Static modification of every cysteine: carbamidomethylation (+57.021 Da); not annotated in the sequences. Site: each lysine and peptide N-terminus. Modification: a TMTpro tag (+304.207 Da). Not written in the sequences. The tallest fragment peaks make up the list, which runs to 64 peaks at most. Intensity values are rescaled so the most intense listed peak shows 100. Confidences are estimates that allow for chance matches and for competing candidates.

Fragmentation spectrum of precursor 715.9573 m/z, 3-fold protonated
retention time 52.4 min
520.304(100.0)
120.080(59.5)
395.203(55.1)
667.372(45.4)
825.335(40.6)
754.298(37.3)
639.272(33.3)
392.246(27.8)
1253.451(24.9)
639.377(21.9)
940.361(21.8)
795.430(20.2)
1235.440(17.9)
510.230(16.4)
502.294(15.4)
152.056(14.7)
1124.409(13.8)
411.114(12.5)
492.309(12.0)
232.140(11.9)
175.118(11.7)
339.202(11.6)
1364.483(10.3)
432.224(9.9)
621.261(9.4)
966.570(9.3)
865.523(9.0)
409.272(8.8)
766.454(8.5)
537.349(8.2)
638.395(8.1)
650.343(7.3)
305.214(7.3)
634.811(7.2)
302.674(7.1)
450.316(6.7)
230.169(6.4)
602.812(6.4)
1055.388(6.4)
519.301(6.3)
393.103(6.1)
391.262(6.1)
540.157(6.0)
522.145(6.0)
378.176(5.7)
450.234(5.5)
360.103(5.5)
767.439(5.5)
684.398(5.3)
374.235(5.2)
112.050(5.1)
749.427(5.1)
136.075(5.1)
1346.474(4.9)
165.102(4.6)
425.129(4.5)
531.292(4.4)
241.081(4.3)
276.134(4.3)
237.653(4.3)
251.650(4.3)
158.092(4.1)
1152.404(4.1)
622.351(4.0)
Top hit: SQFQES(+79.97)DDADEDYGR (confident)
PTMs: phosphorylation on S6; Molecular formula: C79[13C]7H126N21[15N]2O39P; Theoretical neutral mass: 2144.8496 Da; Precursor error: +0.2 ppm; Intensity explained: 71%; Backbone bonds with an ion: 13 of 14; Protein match: Nuclear ubiquitous casein and cyclin-dependent kinase substrate 1 (Nucks1, Q80XU3); Location: 14-28; Taxon: Mus musculus; Precursor neutral mass: 2144.850 Da; Peptide ends: one end was not made by the enzyme
Marked peaks: y1 175.118 | y2 232.140 | y3 395.203 | y4 510.230 | y5 639.272 | y6 754.298 | y7 825.335 | y8 940.361 | y9 1055.388 | b1 392.246 | b2 520.304 | b3 667.372 | b4 795.430 | y1-NH3 158.092 | y3-NH3 378.176 | y5-H2O 621.261 | y10-H3PO4 1124.409 | y11-H3PO4 1253.451 | b2-H2O 502.294 | b3-NH3 650.343 | a2 492.309 | a3 639.377 | a4 767.439 | int(QF) 276.134 | int(DED) 360.103 | F immonium 120.080 | Y immonium 136.075 | intact tag 305.214

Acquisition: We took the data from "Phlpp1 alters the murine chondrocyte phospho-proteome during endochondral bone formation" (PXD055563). Source species: Mus musculus. The sample: material: chondrocytes; extract: phosphopeptide enriched (Fe-NTA); fraction: 01. Digestion of the proteins employed trypsin. Analysis was carried out on Orbitrap Fusion Lumos.